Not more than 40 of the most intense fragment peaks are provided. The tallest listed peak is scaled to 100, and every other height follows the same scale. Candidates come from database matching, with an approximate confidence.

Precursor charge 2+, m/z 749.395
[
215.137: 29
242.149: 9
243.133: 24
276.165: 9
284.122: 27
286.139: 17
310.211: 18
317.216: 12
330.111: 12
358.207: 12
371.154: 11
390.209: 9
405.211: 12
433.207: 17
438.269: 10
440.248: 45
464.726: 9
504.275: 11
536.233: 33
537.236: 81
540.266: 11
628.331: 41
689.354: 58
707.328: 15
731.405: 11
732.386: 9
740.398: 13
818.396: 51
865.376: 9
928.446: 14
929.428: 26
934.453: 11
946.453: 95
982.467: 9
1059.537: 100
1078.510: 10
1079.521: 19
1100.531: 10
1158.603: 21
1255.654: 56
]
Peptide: LEPVIQEGQSLER
Certainty: firm
PTMs: none | Matched intensity: 57% | Bond coverage: 7 of 12 | Measured neutral mass: 1496.775 Da
Peak annotations: a2 215.137; int. IQ 242.149; b2 243.133; int. PVI 310.211; int. PVIQ 438.269; y8-H2O^2 464.726; y4 504.275; y11^2 628.331; y6 689.354; y7 818.396; y8-H2O 928.446; y8-NH3 929.428; y8 946.453; y9 1059.537; y10 1158.603; y11 1255.654

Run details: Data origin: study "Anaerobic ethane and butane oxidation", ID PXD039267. Experimental condition: organism: enrichment culture dominated by Candidatus Alkanivorans nitratireducens; material: enrichment culture cells; treatment: butane and nitrate; time: Phase 1 (nitrate reduction); setting: anaerobic bioreactor. Digest: trypsin. Fragmentation: HCD; instrument: Q Exactive.